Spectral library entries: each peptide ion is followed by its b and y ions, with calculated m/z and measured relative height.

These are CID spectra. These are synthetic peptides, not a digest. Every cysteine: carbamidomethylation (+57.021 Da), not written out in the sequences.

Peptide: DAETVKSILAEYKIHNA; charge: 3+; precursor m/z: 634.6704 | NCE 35
(187.071 50) [b2]
(204.098 60) [y2]
(227.624 30) [y4^2]
(291.672 30) [y5^2]
(316.114 70) [b3]
(341.157 110) [y3]
(366.182 10) [b7^2]
(373.203 240) [y6^2]
(417.162 70) [b4]
(437.725 50) [y7^2]
(454.241 150) [y4]
(473.243 190) [y8^2]
(479.266 30) [b9^2]
(514.785 100) [b10^2]
(516.230 80) [b5]
(529.785 250) [y9^2]
(579.306 70) [b11^2]
(582.336 240) [y5]
(586.327 80) [y10^2]
(644.325 20) [b6]
(660.838 30) [b12^2]
(693.891 270) [y12^2]
(724.885 40) [b13^2]
(731.357 90) [b7]
(743.425 280) [y13^2]
(745.399 350) [y6]
(781.427 140) [b14^2]
(793.949 690) [y14^2]
(844.441 230) [b8]
(849.957 1000) [b15^2]
(858.470 480) [y15^2]
(874.442 280) [y7]
(893.989 70) [y16^2]
(906.978 30) [b16^2]
(945.479 240) [y8]
(957.525 170) [b9]
(1028.562 90) [b10]
(1058.563 40) [y9]
(1157.605 110) [b11]
(1258.679 10) [y11]
(1320.668 50) [b12]

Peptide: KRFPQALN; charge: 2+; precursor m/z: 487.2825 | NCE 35
(246.145 40) [y2]
(285.203 40) [b2]
(329.195 20) [b5^2]
(364.714 60) [b6^2]
(421.256 1000) [b7^2]
(423.235 20) [y7^2]
(432.272 70) [b3]
(529.325 20) [b4]
(542.293 40) [y5]
(657.383 100) [b5]
(689.362 50) [y6]
(728.420 80) [b6]
(841.504 70) [b7]
(845.463 40) [y7]

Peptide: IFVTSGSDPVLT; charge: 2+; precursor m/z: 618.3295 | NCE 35
(233.150 383) [y2]
(261.160 213) [b2]
(332.218 64) [y3]
(360.228 170) [b3]
(429.271 596) [y4]
(461.276 277) [b4]
(544.298 723) [y5]
(548.308 447) [b5]
(605.329 64) [b6]
(631.330 43) [y6]
(688.351 170) [y7]
(692.361 213) [b7]
(775.383 213) [y8]
(807.388 937) [b8]
(876.431 277) [y9]
(904.441 43) [b9]
(975.499 85) [y10]
(1003.509 1000) [b10]
(1116.594 639) [b11]

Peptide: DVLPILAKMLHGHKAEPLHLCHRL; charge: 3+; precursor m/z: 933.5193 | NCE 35
(425.239 23) [b4]
(523.290 68) [y8^2]
(538.324 11) [b5]
(585.293 34) [y4]
(623.330 23) [y10^2]
(651.408 11) [b6]
(687.377 34) [y11^2]
(698.377 57) [y5]
(722.445 23) [b7]
(755.907 34) [y12^2]
(777.453 57) [b14^2]
(784.417 136) [y13^2]
(812.971 11) [b15^2]
(835.436 45) [y6]
(850.540 23) [b8]
(852.947 68) [y14^2]
(877.493 216) [b16^2]
(909.489 68) [y15^2]
(975.009 205) [y16^2]
(981.580 23) [b9]
(982.561 45) [b18^2]
(1039.057 182) [y17^2]
(1045.572 216) [y8]
(1051.091 34) [b19^2]
(1074.575 273) [y18^2]
(1094.664 34) [b10]
(1107.633 34) [b20^2]
(1131.117 159) [y19^2]
(1174.615 45) [y9]
(1187.659 91) [y20^2]
(1231.723 34) [b11]
(1236.186 1000) [y21^2]
(1245.652 102) [y10]
(1256.177 11) [b22^2]
(1288.745 11) [b12]
(1292.728 57) [y22^2]
(1373.747 23) [y11]
(1425.803 11) [b13]

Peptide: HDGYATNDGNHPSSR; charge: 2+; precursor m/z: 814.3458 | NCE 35
(253.093 188) [b2]
(446.236 612) [y4]
(473.178 82) [b4]
(544.215 165) [b5]
(583.295 188) [y5]
(645.263 71) [b6]
(688.303 647) [y13^2]
(697.338 71) [y6]
(745.816 82) [y14^2]
(754.359 1000) [y7]
(759.306 188) [b7]
(874.333 776) [b8]
(931.354 47) [b9]
(983.429 235) [y9]
(1045.397 318) [b10]
(1084.477 424) [y10]
(1155.514 553) [y11]
(1182.456 647) [b11]
(1279.509 177) [b12]
(1318.577 59) [y12]
(1375.599 588) [y13]
(1490.625 59) [y14]

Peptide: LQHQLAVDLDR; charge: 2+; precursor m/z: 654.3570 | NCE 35
(242.150 20) [b2]
(344.685 10) [y6^2]
(379.209 80) [b3]
(403.230 100) [y3]
(507.267 70) [b4]
(518.257 100) [y4]
(533.786 1000) [y9^2]
(617.325 80) [y5]
(620.352 100) [b5]
(688.362 190) [y6]
(691.389 60) [b6]
(790.457 80) [b7]
(801.446 250) [y7]
(905.484 70) [b8]
(929.505 190) [y8]
(1018.568 10) [b9]
(1066.564 190) [y9]
(1133.595 40) [b10]

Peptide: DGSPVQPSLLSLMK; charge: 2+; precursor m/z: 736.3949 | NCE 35
(456.209 60) [b5]
(478.269 40) [y4]
(508.794 10) [y9^2]
(584.267 170) [b6]
(591.353 30) [y5]
(606.855 1000) [y11^2]
(650.371 80) [y12^2]
(678.881 20) [y13^2]
(704.438 30) [y6]
(791.470 10) [y7]
(888.522 610) [y8]
(994.520 30) [b10]
(1016.581 180) [y9]
(1115.649 20) [y10]
(1194.636 10) [b12]
(1212.702 50) [y11]
(1325.677 20) [b13]